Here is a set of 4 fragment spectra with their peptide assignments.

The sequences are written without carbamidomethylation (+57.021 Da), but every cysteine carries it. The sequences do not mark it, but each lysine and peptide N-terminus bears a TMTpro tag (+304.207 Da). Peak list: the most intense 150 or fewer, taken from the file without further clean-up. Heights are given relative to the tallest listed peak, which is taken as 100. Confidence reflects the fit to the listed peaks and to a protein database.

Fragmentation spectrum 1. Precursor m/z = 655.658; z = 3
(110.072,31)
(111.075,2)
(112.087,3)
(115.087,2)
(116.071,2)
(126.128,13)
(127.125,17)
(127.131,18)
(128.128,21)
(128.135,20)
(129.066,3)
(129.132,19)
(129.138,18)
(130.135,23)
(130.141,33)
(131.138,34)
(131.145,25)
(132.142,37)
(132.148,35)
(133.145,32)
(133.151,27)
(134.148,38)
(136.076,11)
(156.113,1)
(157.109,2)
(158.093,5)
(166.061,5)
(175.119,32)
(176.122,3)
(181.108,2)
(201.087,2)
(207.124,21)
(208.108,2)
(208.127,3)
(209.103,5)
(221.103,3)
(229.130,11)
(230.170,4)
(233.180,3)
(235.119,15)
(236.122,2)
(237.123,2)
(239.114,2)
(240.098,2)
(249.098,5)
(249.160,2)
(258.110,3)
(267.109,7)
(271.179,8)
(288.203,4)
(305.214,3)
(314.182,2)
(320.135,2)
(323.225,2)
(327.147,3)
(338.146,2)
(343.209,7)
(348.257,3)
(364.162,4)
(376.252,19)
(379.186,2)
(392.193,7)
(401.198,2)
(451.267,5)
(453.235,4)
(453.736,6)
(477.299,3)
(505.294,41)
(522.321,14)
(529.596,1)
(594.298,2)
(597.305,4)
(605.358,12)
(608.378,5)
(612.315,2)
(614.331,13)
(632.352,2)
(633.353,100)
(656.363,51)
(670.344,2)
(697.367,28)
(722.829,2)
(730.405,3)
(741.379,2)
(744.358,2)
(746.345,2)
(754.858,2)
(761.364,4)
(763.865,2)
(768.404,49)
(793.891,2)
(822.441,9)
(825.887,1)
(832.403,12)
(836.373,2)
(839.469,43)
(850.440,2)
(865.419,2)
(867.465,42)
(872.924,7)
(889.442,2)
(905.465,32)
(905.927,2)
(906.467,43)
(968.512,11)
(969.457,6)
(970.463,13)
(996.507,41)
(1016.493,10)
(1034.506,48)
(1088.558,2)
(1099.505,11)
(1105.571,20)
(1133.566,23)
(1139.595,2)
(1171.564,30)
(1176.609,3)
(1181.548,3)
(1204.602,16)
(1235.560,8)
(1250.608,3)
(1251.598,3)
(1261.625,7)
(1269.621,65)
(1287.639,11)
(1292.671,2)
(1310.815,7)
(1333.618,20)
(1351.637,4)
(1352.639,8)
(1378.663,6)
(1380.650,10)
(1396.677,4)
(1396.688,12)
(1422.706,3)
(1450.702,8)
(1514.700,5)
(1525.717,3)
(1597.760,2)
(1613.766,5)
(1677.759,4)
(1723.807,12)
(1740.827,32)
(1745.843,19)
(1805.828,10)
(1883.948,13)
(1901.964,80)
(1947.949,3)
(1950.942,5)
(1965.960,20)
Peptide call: AEQPHEHAM[Oxidation]YYLR - 0.99
Share of listed intensity explained: 64%
Backbone bonds with an ion: 12 of 12
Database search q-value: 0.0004
Taxon: Python bivittatus
Measured neutral mass: 1963.952 Da
Peaks accounted for: y(1) 175.119, y(2) 288.203, y(3) 451.267, y(4) 614.331, y(5) 761.364, y(6) 832.403, y(7) 969.457, y(9) 1235.560, b(1) 376.252, b(2) 505.294, b(3) 633.353, b(4) 730.405, b(5) 867.465, b(6) 996.507, b(7) 1133.566, b(8) 1204.602, b(9) 1351.637, b(10) 1514.700, b(11) 1677.759, y(1)-H2O 157.109, y(1)-NH3 158.093, y(2)-NH3 271.179, y(4)-NH3 597.305, y(5)-CH4SO 697.367, y(6)-CH4SO 768.404, y(7)-CH4SO 905.465, y(8)-CH4SO 1034.506, y(9)-CH4SO 1171.564, y(11)-CH4SO 1396.677, y(12)-CH4SO 1525.717, b(5)-NH3 850.440, b(9)-CH4SO 1287.639, b(9)-H2O 1333.618, b(10)-CH4SO 1450.702, b(11)-CH4SO 1613.766, a(1) 348.257, a(2) 477.299, a(3) 605.358, a(5) 839.469, a(6) 968.512, a(7) 1105.571, a(8) 1176.609, int(EHA-H2O) 320.135, int(EHA) 338.146, int(PHE) 364.162, Imm-H 110.072, Imm-R-NH3 112.087, Imm-Y 136.076, intact tag 305.214, tag reporter 126.128, tag reporter 127.125, tag reporter 127.131, tag reporter 128.128, tag reporter 128.135, tag reporter 129.132, tag reporter 129.138, tag reporter 130.135, tag reporter 130.141, tag reporter 131.138, tag reporter 131.145, tag reporter 132.142, tag reporter 132.148, tag reporter 133.145, tag reporter 133.151, tag reporter 134.148, Imm-H 13C 111.075, y(1) 13C 176.122

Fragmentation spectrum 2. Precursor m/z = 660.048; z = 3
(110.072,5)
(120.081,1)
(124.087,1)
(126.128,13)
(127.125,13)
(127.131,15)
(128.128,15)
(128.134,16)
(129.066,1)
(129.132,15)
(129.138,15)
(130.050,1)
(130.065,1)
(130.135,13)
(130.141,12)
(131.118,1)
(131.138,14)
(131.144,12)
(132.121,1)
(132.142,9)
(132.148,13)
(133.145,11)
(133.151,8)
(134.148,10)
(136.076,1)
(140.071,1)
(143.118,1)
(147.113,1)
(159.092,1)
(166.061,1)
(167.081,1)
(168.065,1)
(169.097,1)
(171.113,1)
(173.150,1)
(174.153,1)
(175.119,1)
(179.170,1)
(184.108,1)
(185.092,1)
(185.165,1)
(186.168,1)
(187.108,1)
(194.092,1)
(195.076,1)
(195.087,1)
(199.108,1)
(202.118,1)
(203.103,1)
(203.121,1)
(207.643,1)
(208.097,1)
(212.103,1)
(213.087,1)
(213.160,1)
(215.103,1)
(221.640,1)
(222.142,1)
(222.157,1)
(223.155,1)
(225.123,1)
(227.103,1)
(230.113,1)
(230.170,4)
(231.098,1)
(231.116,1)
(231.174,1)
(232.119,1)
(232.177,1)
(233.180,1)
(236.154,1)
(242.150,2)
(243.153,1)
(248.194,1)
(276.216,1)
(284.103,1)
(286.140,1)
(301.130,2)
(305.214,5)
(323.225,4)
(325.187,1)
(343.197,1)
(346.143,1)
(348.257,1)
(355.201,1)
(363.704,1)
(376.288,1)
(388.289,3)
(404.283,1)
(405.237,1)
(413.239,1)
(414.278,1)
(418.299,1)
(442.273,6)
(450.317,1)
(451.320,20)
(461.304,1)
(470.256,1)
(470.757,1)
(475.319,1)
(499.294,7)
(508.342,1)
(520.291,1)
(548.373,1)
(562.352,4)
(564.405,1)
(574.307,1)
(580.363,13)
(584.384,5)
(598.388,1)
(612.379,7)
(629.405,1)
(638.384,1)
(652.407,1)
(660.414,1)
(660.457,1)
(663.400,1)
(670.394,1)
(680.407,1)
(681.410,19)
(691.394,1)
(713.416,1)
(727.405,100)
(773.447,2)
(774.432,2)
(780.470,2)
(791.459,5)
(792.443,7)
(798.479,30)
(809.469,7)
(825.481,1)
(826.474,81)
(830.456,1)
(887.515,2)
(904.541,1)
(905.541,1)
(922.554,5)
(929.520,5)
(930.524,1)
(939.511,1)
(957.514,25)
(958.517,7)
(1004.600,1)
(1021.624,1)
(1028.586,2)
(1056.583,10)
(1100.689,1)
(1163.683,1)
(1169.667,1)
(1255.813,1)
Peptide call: HGIDVMVLQTEK - 0.99
Share of listed intensity explained: 91%
Backbone bonds with an ion: 11 of 11
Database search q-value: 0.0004
Taxon: Python bivittatus
Measured neutral mass: 1977.122 Da
Peaks accounted for: y(1) 451.320, y(2) 580.363, y(3) 681.410, y(4) 809.469, y(4)++ 405.237, y(5) 922.554, y(6) 1021.624, b(1) 442.273, b(1)++ 221.640, b(2) 499.294, b(3) 612.379, b(4) 727.405, b(5) 826.474, b(6) 957.514, b(7) 1056.583, b(8) 1169.667, y(2)-H2O 562.352, y(3)-H2O 663.400, y(4)-H2O 791.459, y(4)-NH3 792.443, y(5)-H2O 904.541, y(6)-NH3 1004.600, b(4)-H2O++ 355.201, b(6)-H2O 939.511, b(6)-H2O++ 470.256, a(1) 414.278, a(3) 584.384, a(5) 798.479, a(6) 929.520, a(7) 1028.586, int(GI-CO) 143.118, int(GI) 171.113, int(VL-CO) 185.165, int(DV-CO) 187.108, int(QT-CO) 202.118, int(TE-CO) 203.103, int(VM-CO) 203.121, int(QT-H2O) 212.103, int(TE-H2O) 213.087, int(VL) 213.160, int(DV) 215.103, int(QT) 230.113, int(TE) 231.098, int(VM) 231.116, int(LQ) 242.150, int(GID) 286.140, int(LQT-H2O) 325.187, int(LQT) 343.197, int(DVM) 346.143, Imm-H 110.072, intact tag 305.214, tag reporter 126.128, tag reporter 127.125, tag reporter 127.131, tag reporter 128.128, tag reporter 128.134, tag reporter 129.132, tag reporter 129.138, tag reporter 130.135, tag reporter 130.141, tag reporter 131.138, tag reporter 131.144, tag reporter 132.142, tag reporter 132.148, tag reporter 133.145, tag reporter 133.151, tag reporter 134.148, int(VL-CO) 13C 186.168, b(1)++ 13C 222.142, int(VM) 13C 232.119, int(LQ) 13C 243.153, a(6) 13C 930.524, b(6) 13C 958.517

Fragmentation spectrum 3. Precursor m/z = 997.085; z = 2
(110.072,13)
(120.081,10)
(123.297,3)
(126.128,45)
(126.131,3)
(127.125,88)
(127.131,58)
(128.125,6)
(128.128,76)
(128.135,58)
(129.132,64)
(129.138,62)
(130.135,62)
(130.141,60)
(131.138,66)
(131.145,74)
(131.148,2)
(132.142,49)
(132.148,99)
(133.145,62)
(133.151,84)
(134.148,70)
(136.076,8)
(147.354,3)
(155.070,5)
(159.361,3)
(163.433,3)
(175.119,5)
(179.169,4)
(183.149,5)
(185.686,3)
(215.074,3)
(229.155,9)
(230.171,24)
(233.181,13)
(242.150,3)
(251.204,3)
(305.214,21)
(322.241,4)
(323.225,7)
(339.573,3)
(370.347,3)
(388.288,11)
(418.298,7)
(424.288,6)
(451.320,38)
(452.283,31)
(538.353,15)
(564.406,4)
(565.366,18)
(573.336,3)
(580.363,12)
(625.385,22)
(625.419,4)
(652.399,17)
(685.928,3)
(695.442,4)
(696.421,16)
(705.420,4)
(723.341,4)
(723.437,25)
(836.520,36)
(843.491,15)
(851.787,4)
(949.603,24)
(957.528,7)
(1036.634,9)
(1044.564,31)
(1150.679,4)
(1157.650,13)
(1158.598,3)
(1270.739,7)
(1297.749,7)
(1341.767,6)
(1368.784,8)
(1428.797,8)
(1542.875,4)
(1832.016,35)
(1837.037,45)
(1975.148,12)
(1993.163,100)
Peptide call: FLSALLSNFASSK - 0.99
Share of listed intensity explained: 85%
Backbone bonds with an ion: 12 of 12
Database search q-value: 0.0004
Taxon: Python bivittatus
Measured neutral mass: 1992.155 Da
Peaks accounted for: y(1) 451.320, y(2) 538.353, y(3) 625.385, y(4) 696.421, y(5) 843.491, y(6) 957.528, y(7) 1044.564, y(8) 1157.650, y(9) 1270.739, y(10) 1341.767, y(11) 1428.797, b(1) 452.283, b(2) 565.366, b(3) 652.399, b(4) 723.437, b(5) 836.520, b(6) 949.603, b(7) 1036.634, b(8) 1150.679, b(9) 1297.749, b(10) 1368.784, b(4)-H2O 705.420, a(1) 424.288, a(4) 695.442, prec 1993.163, Imm-F 120.081, intact tag 305.214, tag reporter 126.128, tag reporter 126.131, tag reporter 127.125, tag reporter 127.131, tag reporter 128.125, tag reporter 128.128, tag reporter 128.135, tag reporter 129.132, tag reporter 129.138, tag reporter 130.135, tag reporter 130.141, tag reporter 131.138, tag reporter 131.145, tag reporter 131.148, tag reporter 132.142, tag reporter 132.148, tag reporter 133.145, tag reporter 133.151, tag reporter 134.148

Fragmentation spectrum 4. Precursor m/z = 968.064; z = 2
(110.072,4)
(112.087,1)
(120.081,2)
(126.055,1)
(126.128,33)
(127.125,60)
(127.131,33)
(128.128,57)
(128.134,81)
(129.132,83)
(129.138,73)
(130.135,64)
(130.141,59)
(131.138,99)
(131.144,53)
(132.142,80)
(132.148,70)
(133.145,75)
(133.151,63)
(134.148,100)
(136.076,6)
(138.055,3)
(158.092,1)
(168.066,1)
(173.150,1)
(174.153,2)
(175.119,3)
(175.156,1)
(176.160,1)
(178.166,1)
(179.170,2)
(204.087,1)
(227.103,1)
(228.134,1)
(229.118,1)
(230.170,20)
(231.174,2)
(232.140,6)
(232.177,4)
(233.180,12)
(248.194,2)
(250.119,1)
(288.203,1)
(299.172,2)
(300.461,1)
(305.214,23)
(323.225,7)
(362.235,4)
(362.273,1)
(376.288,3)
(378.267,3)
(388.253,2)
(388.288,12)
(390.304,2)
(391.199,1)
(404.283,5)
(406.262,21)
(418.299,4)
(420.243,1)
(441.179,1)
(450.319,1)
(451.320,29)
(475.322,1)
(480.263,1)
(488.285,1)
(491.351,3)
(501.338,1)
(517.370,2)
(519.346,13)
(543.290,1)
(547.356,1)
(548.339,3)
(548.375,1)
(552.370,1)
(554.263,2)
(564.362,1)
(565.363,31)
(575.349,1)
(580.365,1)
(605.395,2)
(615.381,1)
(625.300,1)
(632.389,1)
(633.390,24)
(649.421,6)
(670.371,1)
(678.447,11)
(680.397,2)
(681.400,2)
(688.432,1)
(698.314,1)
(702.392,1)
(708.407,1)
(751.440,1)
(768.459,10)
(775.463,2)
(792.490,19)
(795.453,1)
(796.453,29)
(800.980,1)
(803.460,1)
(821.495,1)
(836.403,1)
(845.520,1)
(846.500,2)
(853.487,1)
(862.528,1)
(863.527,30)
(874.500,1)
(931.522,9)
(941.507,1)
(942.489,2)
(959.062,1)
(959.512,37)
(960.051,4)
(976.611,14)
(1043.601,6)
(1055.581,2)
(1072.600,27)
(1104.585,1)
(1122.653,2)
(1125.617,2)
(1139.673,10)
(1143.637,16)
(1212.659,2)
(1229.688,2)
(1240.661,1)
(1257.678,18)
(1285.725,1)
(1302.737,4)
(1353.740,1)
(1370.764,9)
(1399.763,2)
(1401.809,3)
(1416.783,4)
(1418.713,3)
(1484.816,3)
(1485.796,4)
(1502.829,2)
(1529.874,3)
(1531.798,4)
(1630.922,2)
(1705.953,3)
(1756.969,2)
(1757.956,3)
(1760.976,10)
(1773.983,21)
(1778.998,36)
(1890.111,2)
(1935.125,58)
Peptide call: TLNYYIANINK - 0.99
Share of listed intensity explained: 86%
Backbone bonds with an ion: 10 of 10
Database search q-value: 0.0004
Taxon: Python bivittatus
Measured neutral mass: 1934.113 Da
Peaks accounted for: y(1) 451.320, y(2) 565.363, y(3) 678.447, y(4) 792.490, y(5) 863.527, y(6) 976.611, y(7) 1139.673, y(8) 1302.737, y(9) 1416.783, y(10) 1529.874, b(1) 406.262, b(2) 519.346, b(3) 633.390, b(4) 796.453, b(5) 959.512, b(6) 1072.600, b(7) 1143.637, b(8) 1257.678, b(9) 1370.764, b(10) 1484.816, y(2)-H2O 547.356, y(2)-NH3 548.339, y(4)-NH3 775.463, y(5)-NH3 846.500, y(7)-NH3 1122.653, y(9)-NH3 1399.763, b(2)-H2O 501.338, b(3)-H2O 615.381, b(5)-H2O 941.507, b(5)-NH3 942.489, b(6)-NH3 1055.581, b(7)-H2O 1125.617, b(8)-NH3 1240.661, b(9)-NH3 1353.740, a(1) 378.267, a(2) 491.351, a(3) 605.395, a(4) 768.459, a(5) 931.522, a(8) 1229.688, prec-H2O++ 959.062, prec 1935.125, int(LN) 228.134, int(IAN) 299.172, int(LNY) 391.199, int(NYY) 441.179, int(LNYY) 554.263, Imm-Y 136.076, intact tag 305.214, tag reporter 126.128, tag reporter 127.125, tag reporter 127.131, tag reporter 128.128, tag reporter 128.134, tag reporter 129.132, tag reporter 129.138, tag reporter 130.135, tag reporter 130.141, tag reporter 131.138, tag reporter 131.144, tag reporter 132.142, tag reporter 132.148, tag reporter 133.145, tag reporter 133.151, tag reporter 134.148

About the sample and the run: The material is from Python bivittatus. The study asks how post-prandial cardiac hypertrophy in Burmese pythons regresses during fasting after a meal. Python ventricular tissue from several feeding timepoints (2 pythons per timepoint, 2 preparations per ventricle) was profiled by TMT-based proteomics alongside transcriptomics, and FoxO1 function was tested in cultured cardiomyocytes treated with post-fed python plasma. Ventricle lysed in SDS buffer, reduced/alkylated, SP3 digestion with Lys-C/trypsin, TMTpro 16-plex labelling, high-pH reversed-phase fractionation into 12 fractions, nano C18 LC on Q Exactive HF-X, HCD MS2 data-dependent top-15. The peptides come from proteins digested with trypsin. Mass spectrometer: Q Exactive HF-X. Peaks come from MaxQuant's processed lists, in which most multiply charged fragments are given as 1+.